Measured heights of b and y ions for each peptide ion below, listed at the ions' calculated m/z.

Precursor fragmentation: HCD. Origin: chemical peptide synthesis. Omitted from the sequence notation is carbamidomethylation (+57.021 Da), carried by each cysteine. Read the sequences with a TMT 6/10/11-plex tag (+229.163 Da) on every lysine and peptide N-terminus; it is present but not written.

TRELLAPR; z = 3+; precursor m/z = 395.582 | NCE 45
136.589|0.020 <y2++>,172.108|0.010 <y3++>,175.119|1.000 <y1>
244.163|0.190 <b2++>,272.172|0.340 <y2>,308.684|0.330 <b3++>
331.218|0.180 <b1>,343.209|0.310 <y3>,365.226|0.220 <b4++>
421.768|0.050 <b5++>,456.293|0.290 <y4>,457.287|0.080 <b6++>
487.319|0.020 <b2>,569.377|0.140 <y5>,616.362|0.030 <b3>
698.420|0.090 <y6>,729.446|0.070 <b4>,842.530|0.030 <b5>

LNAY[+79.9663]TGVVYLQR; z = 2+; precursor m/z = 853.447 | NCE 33
175.119|1.000 <y1>,303.178|0.230 <y2>,343.254|0.790 <b1>
416.262|0.240 <y3>,457.297|0.440 <b2>,528.334|0.170 <b3>
579.325|0.420 <y4>,678.393|0.170 <y5>,771.364|0.130 <b4>
777.462|0.070 <y6>,834.483|0.130 <y7>,872.412|0.050 <b5>
929.433|0.140 <b6>,935.531|0.110 <y8>,1028.502|0.270 <b7>
1127.570|0.270 <b8>,1178.561|0.060 <y9>,1249.598|0.160 <y10>
1290.633|0.100 <b9>,1363.641|0.210 <y11>,1403.717|0.060 <b10>
1531.776|0.130 <b11>

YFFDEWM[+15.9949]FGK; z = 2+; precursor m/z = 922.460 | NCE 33
376.276|0.333 <y1>,393.234|0.889 <b1>,433.297|0.556 <y2>
540.302|0.556 <b2>,580.366|0.444 <y3>,687.370|0.222 <b3>
802.397|1.000 <b4>,931.440|0.444 <b5>,1042.523|0.111 <y6>
1117.519|0.222 <b6>

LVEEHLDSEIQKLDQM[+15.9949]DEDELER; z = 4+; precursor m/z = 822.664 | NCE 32
175.119|0.130 <y1>,304.162|0.020 <y2>,343.254|0.060 <b1>
417.246|0.030 <y3>,419.237|1.000 <b5++>,442.323|0.040 <b2>
475.779|0.250 <b6++>,533.293|0.550 <b7++>,546.288|0.140 <y4>
571.365|0.220 <b3>,576.809|0.160 <b8++>,627.356|0.220 <b12+++>
641.330|0.390 <b9++>,661.315|0.070 <y5>,665.051|0.080 <b13+++>
697.872|0.150 <b10++>,700.408|0.630 <b4>,703.393|0.270 <b14+++>
746.079|0.100 <b15+++>,761.901|0.080 <b11++>,795.091|0.040 <b16+++>
833.433|0.040 <b17+++>,837.467|0.170 <b5>,863.416|0.030 <y19+++>
876.447|0.020 <b18+++>,883.427|0.110 <y12++>,905.385|0.060 <y7>
906.431|0.060 <y20+++>,914.790|0.030 <b19+++>,940.530|0.050 <b12++>
947.457|0.160 <y13++>,950.551|0.020 <b6>,957.804|0.030 <b20+++>
995.499|0.030 <b21+++>,1003.999|0.170 <y14++>,1038.513|0.030 <b22+++>
1052.420|0.040 <y8>,1054.586|0.060 <b14++>,1065.578|0.030 <b7>
1068.520|0.080 <y15++>,1112.036|0.220 <y16++>,1118.615|0.040 <b15++>
1169.550|0.400 <y17++>,1180.479|0.080 <y9>,1226.092|0.200 <y18++>
1281.652|0.030 <b9>,1295.506|0.060 <y10>,1408.590|0.030 <y11>

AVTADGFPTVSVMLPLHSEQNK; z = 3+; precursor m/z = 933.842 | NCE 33
301.207|0.070 <b1>,376.276|0.080 <y1>,400.276|0.080 <b2>
486.259|0.170 <y6++>,490.319|0.100 <y2>,501.323|0.060 <b3>
542.801|0.020 <y7++>,572.361|0.090 <b4>,591.327|0.250 <y8++>
618.377|0.060 <y3>,647.869|0.070 <y9++>,687.387|0.280 <b5>
713.390|0.020 <y10++>,744.409|0.200 <b6>,747.420|0.070 <y4>
834.452|0.220 <y5>,891.477|1.000 <b7>,955.024|0.040 <y15++>
971.511|0.110 <y6>,983.537|0.060 <b17++>,1084.595|0.030 <y7>
1089.578|0.070 <b9>,1181.648|0.440 <y8>,1188.646|0.070 <b10>
1275.678|0.060 <b11>,1294.732|0.050 <y9>,1374.747|0.060 <b12>
1425.772|0.050 <y10>,1505.787|0.090 <b13>,1618.871|0.060 <b14>

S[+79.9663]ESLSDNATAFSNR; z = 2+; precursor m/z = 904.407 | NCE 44
175.119|1.000 <y1>,289.162|0.160 <y2>,376.194|0.190 <y3>
397.169|0.110 <b1>,523.262|0.190 <y4>,594.299|0.250 <y5>
695.347|0.110 <y6>,766.384|0.090 <y7>,880.427|0.690 <y8>
995.454|0.080 <y9>,1082.486|0.120 <y10>,1195.570|0.070 <y11>
1282.602|0.100 <y12>

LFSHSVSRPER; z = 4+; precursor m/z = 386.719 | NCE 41
175.119|0.600 <y1>,304.162|0.050 <y2>,322.677|0.040 <y5++>
323.174|0.050 <y8+++>,343.254|1.000 <b1>,357.710|0.020 <b4++>
372.212|0.090 <y6++>,401.214|0.350 <y3>,415.728|0.320 <y7++>
484.257|0.030 <y8++>,490.323|0.490 <b2>,527.773|0.020 <y9++>
577.355|0.190 <b3>